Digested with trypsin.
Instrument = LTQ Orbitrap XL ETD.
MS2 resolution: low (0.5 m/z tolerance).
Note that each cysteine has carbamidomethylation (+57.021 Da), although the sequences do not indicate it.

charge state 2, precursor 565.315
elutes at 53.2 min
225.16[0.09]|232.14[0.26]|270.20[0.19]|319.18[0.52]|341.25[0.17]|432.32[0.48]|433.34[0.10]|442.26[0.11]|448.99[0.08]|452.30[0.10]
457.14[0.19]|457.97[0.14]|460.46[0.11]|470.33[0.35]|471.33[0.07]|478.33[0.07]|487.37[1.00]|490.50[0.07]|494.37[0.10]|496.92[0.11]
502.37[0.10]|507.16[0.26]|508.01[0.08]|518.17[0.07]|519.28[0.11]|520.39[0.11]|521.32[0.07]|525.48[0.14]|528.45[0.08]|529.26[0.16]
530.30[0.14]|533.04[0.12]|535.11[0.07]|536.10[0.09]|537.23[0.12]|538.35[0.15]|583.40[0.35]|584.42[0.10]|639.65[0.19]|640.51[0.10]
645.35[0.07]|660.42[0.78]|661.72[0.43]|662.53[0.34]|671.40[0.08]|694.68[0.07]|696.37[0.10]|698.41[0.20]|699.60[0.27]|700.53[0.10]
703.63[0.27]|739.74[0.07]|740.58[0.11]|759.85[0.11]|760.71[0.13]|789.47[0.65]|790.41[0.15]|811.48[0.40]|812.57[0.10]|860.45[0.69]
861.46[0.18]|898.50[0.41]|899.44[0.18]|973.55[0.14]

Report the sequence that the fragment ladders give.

Converting the precursor at m/z 565.315 (2+) to neutral mass gives 1128.615 Da.

y series, read from the C-terminus, starting from water plus a proton (19.018):
y2 232.14: +213.12 = a gap consistent with G + R, or N + V
y3 319.18: +87.04 = S
y4 432.32: +113.14 = L/I
y6 660.42: +228.10 = a gap consistent with D + L/I, or E + V, or M + P, or N + N
y7 789.47: +129.05 = E
y8 860.45: +70.98 = A
y9 973.55: +113.10 = L/I
What remains between the final y ion and the whole peptide (MH+)? 156.07 = a gap consistent with R, or G + V

b ladder, read from the N-terminal end, beginning with a proton (1.007):
b ion 270.20: +269.19 = a gap consistent with L/I + R
b ion 341.25: +71.05 = A
b ion 470.33: +129.08 = E
b ion 583.40: +113.07 = L/I
b ion 698.41: +115.01 = D
b ion 811.48: +113.07 = L/I
b ion 898.50: +87.02 = S
Step from the last b ion to MH+ less water: 213.11 = a gap consistent with G + R, or N + V

These steps get as far as {156.07}LAELDLS{213.12}, leaving the gaps open. Mass does not tell L from I, so L stands for either.

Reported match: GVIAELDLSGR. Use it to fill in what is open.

GV accounts for the 156.07 gap (calc. 156.090).
GR accounts for the 213.12 gap (calc. 213.123).
Peptide mass: 1128.614 Da (calculated).

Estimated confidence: 99%
Assigned peaks:
487.37  y9++
660.42  y6
860.45  y8
789.47  y7
319.18  y3
432.32  y4
898.50  b9
811.48  b8
583.40  b6
470.33  b5
232.14  y2
698.41  b7
270.20  b3
861.46  y8 iso1
899.44  b9 iso1
341.25  b4
529.26  y5-H2O
790.41  y7 iso1
973.55  y9
442.26  a5
433.34  y4 iso1
452.30  b5-H2O
584.42  b6 iso1
812.57  b8 iso1
471.33  b5 iso1